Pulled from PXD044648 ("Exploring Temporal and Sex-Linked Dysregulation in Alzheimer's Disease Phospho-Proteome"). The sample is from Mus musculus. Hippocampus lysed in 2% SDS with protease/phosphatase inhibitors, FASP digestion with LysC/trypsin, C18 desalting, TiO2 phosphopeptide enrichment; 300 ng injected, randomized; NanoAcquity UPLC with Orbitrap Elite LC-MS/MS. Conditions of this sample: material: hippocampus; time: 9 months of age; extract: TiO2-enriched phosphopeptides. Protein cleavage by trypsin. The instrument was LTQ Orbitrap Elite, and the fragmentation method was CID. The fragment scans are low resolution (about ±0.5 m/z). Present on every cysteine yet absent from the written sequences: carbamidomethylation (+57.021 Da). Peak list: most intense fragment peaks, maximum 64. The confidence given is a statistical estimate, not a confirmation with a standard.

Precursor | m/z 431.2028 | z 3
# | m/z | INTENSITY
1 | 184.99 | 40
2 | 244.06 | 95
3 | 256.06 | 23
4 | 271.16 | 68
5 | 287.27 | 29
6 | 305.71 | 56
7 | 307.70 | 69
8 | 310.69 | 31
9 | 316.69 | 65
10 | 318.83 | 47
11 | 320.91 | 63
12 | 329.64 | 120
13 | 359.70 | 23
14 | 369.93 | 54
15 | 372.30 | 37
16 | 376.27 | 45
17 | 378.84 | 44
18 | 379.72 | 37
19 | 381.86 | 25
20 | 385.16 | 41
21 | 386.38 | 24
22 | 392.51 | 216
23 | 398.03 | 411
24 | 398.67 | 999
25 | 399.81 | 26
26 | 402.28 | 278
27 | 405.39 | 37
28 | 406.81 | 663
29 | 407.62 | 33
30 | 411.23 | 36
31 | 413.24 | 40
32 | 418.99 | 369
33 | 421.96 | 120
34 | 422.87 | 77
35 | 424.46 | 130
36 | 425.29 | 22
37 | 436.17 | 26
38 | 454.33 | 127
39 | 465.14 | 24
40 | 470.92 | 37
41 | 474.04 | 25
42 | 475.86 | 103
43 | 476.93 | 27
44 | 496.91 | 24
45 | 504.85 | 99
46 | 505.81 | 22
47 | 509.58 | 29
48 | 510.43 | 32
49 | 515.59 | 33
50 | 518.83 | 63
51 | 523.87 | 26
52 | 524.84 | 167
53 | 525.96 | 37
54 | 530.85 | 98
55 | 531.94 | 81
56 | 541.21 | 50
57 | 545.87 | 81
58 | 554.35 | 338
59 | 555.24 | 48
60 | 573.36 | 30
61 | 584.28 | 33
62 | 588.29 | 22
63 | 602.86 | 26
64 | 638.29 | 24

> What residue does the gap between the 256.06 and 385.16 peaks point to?
The interval measures 129.10 and matches glutamate (E), residue mass 129.04.

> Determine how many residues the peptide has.
Number of residues: 12.

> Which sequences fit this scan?
SPAEAKS[Phospho]PAEPK [almost certain]

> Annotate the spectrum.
{"y2 +PK": 244.06, "y5 +PAE": 541.21, "y7^2+ +KS[Phospho]": 418.99, "y8^2+ +A": 454.33, "y10^2+ +AE": 554.35, "y11^3+ +P": 402.28, "b3 +SPA": 256.06, "b4 +E": 385.16, "b6 +AK": 584.28, "b10^2+": 524.84, "b9-H3PO4^2+": 411.23, "b10-H3PO4^2+": 475.86, "parent-H3PO4^3+": 398.67}